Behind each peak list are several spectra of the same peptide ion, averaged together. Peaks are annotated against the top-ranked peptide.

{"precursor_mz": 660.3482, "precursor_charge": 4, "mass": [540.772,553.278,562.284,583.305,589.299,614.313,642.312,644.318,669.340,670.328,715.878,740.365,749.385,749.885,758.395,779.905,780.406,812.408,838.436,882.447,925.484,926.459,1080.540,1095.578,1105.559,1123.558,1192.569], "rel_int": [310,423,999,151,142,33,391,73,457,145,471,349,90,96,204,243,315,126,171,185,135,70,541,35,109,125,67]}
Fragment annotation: y11++ 540.772, b10-H2O++ 553.278, b10++ 562.284, a5+ 614.313, b5+ 642.312, y6+ 669.340, b13++ 715.878, y7+ 740.365, y15-H2O++ 749.385, y15-NH3++ 749.885, y15++ 758.395, b14++ 779.905, b14++ 13C 780.406, b7+ 838.436, y9+ 882.447, y11+ 1080.540, a10+ 1095.578, b10-H2O+ 1105.559, b10+ 1123.558
Peptide candidates: {"NHRPHPVSPTPPLQPTAAASAQHAR": "90%"}
Formula: C114H180N40O33
Calculated monoisotopic mass: 2637.3636 Da
Share of listed intensity explained: 86%
Bonds covered: 8 of 24
Stretches of unproven order: N1-H5, P6-V7, S8-T10, P11-L13, P15-T16, S20-R25

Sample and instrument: The sample analysed here came from Zea mays. Fragmentation | CID.